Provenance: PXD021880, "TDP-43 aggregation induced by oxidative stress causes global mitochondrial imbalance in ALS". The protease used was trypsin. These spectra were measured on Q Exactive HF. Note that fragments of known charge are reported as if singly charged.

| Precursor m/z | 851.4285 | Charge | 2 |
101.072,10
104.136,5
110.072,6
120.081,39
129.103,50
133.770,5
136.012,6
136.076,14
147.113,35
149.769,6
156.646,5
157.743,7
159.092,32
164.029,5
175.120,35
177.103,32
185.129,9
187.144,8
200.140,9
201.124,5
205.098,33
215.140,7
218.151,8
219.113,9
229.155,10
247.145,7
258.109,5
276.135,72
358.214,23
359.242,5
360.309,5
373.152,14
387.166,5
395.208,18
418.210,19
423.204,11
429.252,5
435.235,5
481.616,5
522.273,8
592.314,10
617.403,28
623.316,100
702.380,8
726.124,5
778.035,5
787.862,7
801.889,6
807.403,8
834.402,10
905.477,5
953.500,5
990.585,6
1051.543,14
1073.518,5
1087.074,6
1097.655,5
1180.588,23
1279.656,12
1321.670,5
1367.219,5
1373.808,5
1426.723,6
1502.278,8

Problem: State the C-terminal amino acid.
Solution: Residue: lysine (K).

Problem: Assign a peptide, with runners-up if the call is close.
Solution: GFAFVEFETKEQAAK
Confidence: 99%

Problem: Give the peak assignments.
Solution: 101.072 imm(Q) | 120.081 imm(F) | 129.103 y1-H2O | 147.113 y1 | 177.103 a2 | 200.140 y2-H2O | 201.124 y2-NH3 | 205.098 b2 | 218.151 y2 | 276.135 b3 | 395.208 a4 | 423.204 b4 | 522.273 b5 | 1051.543 y9 | 1180.588 y10 | 1279.656 y11 | 1426.723 y12

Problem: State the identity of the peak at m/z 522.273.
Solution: For m/z 522.273, the assignment is b5: the first 5 residues (GFAFV), charge 1+.